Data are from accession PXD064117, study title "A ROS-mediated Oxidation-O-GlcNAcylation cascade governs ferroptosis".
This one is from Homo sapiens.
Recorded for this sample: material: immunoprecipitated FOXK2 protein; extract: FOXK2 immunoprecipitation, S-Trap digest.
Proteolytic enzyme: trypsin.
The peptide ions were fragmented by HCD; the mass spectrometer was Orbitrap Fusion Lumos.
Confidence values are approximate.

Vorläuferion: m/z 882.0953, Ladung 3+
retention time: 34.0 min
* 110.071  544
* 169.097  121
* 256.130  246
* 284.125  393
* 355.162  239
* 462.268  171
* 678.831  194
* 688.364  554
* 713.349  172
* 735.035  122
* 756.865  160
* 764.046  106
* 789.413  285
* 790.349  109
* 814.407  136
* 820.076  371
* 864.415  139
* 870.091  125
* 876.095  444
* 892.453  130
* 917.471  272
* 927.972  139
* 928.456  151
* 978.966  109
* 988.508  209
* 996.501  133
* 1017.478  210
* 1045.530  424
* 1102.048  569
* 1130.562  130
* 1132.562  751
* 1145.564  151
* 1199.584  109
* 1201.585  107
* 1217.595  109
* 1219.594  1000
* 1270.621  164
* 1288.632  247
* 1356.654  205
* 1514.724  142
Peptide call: [Formyl]-SAPASPNHAGVLSAHSSGAQTPESLSR
Estimated confidence: 0.75
Also possible: none
Observed mass: 2643.264 Da
Peaks accounted for: 1219.59 y12+ | 1132.56 y11+ | 1102.05 y22++ | 688.36 y6+ | 110.07 H immonium | 876.10 prec-H2O+++ | 1045.53 y10+ | 284.13 b3+ | 820.08 y25+++ | 789.41 y7+ | 917.47 y8+ | 1288.63 b14+ | 256.13 a3+ | 355.16 b4+ | 1017.48 b11+ | 988.51 y9+ | 1356.65 y13+ | 678.83 y13++ | 713.35 b15++ | 462.27 y4+ | 1270.62 b14-H2O+ | 756.87 b16++ | 1145.56 y23++ | 1514.72 y15+ | 927.97 y19++ | 864.42 b19++ | 814.41 y16++ | 996.50 y20++ | 892.45 y18++ | 1130.56 b12+ | 169.10 int. AP | 790.35 b8+ | 1199.58 b13-H2O+ | 1217.60 b13+ | 978.97 b21++ | 1201.59 y12-H2O+